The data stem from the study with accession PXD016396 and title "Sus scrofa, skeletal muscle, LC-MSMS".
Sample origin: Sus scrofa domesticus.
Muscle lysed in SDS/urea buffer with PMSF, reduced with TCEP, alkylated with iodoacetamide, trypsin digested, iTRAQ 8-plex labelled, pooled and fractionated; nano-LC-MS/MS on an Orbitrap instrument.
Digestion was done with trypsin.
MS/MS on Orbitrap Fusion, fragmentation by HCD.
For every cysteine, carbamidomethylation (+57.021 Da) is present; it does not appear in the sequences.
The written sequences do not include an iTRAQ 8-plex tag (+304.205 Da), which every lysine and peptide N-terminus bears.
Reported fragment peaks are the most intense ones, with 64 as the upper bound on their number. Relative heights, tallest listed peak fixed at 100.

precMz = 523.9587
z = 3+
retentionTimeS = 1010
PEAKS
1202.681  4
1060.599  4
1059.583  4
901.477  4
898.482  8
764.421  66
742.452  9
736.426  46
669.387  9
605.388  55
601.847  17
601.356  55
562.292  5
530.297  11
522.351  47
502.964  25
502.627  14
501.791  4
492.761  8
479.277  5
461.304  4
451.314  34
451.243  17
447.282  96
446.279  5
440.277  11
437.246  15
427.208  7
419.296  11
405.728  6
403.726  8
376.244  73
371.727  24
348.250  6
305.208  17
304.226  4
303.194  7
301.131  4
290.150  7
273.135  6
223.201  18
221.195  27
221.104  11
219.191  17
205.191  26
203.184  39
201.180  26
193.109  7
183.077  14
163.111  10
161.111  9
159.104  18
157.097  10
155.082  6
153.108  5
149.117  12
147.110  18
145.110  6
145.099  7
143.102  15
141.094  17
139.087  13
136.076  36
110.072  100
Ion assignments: y1 +K (451.314) | y2 +A (522.351) | y3 +M(+15.99) (669.387) | y4++ +H (403.726) | y7++ +PGY (562.292) | b1 +A (376.244) | b2 +A (447.282) | b4 +PG (601.356) | b5 +Y (764.421) | b6 +H (901.477) | b6++ (451.243) | y3-CH4SO (605.388) | y4-CH4SO++ (371.727) | y7-CH4SO (1059.583) | y7-CH4SO++ (530.297) | a1 (348.250) | a5 (736.426) | precursor-CH4SO+++ (502.627) | int(PG) (155.082) | imm. H (110.072) | imm. Y (136.076) | cleaved tag (305.208) | precursor-CH4SO+++ M+1 (502.964)
Interpretation: AAPGYHM(+15.99)AK
Match confidence: near certain
Alternative assignments: none in contention
Elemental formula: C56[13C]14H112N18[15N]2O18S
Calculated mass: 1568.8595 Da
Precursor mass error: -3.3 ppm
Explained intensity: 62%
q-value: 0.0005
Neutral mass: 1568.854 Da
Order not fixed by the main ion series: P3-G4